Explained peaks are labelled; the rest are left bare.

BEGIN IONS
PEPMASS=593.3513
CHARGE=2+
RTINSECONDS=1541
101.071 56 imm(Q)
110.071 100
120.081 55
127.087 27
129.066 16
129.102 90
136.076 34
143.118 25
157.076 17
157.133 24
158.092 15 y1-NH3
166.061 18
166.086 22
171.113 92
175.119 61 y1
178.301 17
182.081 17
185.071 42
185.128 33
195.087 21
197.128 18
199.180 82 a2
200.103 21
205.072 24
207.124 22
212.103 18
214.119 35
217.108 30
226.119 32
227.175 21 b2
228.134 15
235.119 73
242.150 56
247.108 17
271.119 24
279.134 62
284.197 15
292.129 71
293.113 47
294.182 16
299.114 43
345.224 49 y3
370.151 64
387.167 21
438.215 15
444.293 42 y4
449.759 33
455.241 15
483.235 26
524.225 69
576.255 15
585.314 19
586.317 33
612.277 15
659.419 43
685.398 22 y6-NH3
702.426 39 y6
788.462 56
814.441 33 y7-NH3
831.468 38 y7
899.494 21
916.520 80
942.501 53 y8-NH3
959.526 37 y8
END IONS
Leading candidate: LLQESK(carb)VGLR
Chance of being right: 0.90
Bonds covered: 6 of 9
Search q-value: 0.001
From protein: Dystonin (O3P69_016548, A0AAW0SHI8)
Protein's organism: Scylla paramamosain
Measured neutral mass: 1184.688 Da
Order not shown by the fragments: S5-K6, G8-L9

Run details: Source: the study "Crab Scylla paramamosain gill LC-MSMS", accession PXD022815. Taxonomy: Scylla paramamosain. Digestion enzyme: trypsin. The fragmentation method was HCD, and the measurements were made on Orbitrap Fusion Lumos.